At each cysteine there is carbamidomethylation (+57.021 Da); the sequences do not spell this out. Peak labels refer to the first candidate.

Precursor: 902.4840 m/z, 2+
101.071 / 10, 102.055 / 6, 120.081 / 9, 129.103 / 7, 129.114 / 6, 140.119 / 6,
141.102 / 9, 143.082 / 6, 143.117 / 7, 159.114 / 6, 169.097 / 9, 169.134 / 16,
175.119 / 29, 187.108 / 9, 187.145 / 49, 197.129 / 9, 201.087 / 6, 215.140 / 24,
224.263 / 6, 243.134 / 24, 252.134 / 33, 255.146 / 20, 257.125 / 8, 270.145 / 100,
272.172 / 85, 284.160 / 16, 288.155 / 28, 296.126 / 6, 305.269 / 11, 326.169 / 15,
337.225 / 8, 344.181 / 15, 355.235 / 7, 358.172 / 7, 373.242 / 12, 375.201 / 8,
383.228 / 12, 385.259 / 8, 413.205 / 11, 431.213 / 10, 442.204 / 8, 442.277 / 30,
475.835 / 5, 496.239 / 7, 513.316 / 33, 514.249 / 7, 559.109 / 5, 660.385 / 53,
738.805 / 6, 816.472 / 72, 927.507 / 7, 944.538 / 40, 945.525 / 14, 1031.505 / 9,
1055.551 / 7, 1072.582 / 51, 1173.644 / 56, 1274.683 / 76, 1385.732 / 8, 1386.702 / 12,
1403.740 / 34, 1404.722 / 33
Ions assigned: y1+ = 175.119 | y2+ = 272.172 | y3+ = 385.259 | y4+ = 442.277 | y5+ = 513.316 | y6+ = 660.385 | y8+ = 816.472 | y9+ = 944.538 | y10+ = 1072.582 | y11+ = 1173.644 | y12+ = 1274.683 | y13+ = 1403.740 | b2+ = 187.108 | b3+ = 288.155 | y2-NH3+ = 255.146 | y9-NH3+ = 927.507 | y10-NH3+ = 1055.551 | y13-H2O+ = 1385.732 | y13-NH3+ = 1386.702 | b2-H2O+ = 169.097 | b3-H2O+ = 270.145 | b4-H2O+ = 383.228 | a2+ = 159.114 | internal-TI-CO = 187.145 | internal-TI-H2O = 197.129 | internal-TI = 215.140 | internal-IE = 243.134 | internal-QQ = 257.125 | internal-TIE-H2O = 326.169 | internal-TIE = 344.181 | internal-TQQ = 358.172 | internal-GVFA = 375.201 | internal-STIE = 431.213 | imm(Q) = 101.071 | imm(E) = 102.055 | imm(F) = 120.081 | imm(R) = 129.114
ID: VSTIETTQQGVFAGLPR (99%)
Elemental formula: C79H130N22O26; Theoretical neutral mass: 1802.9527 Da; Mass error: +0.4 ppm; Matched intensity: 79%; Source protein: Anthranilate synthase component II (trpG, Q0K6I2); Protein positions: 104-120; Organism: Cupriavidus necator; Order not shown by the fragments: V1-S2, G10-V11

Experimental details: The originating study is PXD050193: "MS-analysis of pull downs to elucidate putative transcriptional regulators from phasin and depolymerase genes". The sample under study is from Cupriavidus necator H16. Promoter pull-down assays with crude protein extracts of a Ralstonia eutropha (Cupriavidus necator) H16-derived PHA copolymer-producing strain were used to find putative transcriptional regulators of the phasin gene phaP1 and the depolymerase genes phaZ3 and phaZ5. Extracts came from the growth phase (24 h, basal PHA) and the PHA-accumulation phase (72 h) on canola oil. Sample conditions: strain: Re2058/pCB113 (derived from H16); material: promoter pull-down eluate from crude protein extract; medium: mineral salts medium with canola oil and urea; treatment: promoter DNA pull-down. Proteins were proteolysed with trypsin. The experiment used Q Exactive HF as its mass spectrometer. Where isotope peaks gave a fragment's charge, it was converted to its singly charged m/z.